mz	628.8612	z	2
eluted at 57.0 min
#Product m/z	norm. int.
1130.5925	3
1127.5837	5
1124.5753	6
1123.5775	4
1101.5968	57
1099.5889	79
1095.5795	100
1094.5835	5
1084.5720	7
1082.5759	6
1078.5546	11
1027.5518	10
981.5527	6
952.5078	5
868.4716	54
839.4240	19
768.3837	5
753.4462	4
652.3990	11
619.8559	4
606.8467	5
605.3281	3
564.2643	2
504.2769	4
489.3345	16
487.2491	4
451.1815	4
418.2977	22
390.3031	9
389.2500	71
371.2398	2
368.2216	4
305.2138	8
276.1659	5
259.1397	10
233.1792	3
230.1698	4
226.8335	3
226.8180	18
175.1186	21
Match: [+304.2071]-IAYTDITR
Confidence: 0.99
Modifications: a TMTpro tag on the N-terminus
Elemental formula: C50[13C]7H94N12[15N]2O17
Precursor error: -1.5 ppm
Explained intensity: 46%
Backbone bonds with an ion: 7 of 7
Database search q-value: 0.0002
Observed mass: 1255.708 Da
Order taken from the database: none
Assigned peaks:
389.2500,y3+
868.4716,b5+
418.2977,b1+
175.1186,y1+
839.4240,y7+
489.3345,b2+
652.3990,b3+
259.1397,y2-NH3+
390.3031,a1+
305.2138,whole tag
981.5527,b6+
276.1659,y2+
768.3837,y6+
753.4462,b4+
504.2769,y4+
451.1815,AYTD internal
619.8559,prec-H2O++
487.2491,y4-NH3+
605.3281,y5+
371.2398,y3-H2O+

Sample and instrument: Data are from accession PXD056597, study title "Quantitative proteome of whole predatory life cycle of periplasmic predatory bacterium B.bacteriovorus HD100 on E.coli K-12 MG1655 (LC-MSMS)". Derived from Bdellovibrio bacteriovorus HD100. Sample details: strain: HD100 and K-12 MG1655; material: cell pellet; genotype: wild type; medium: Ca/HEPES buffer. Protease for the digest: trypsin. The peptides were measured on Orbitrap Fusion Lumos.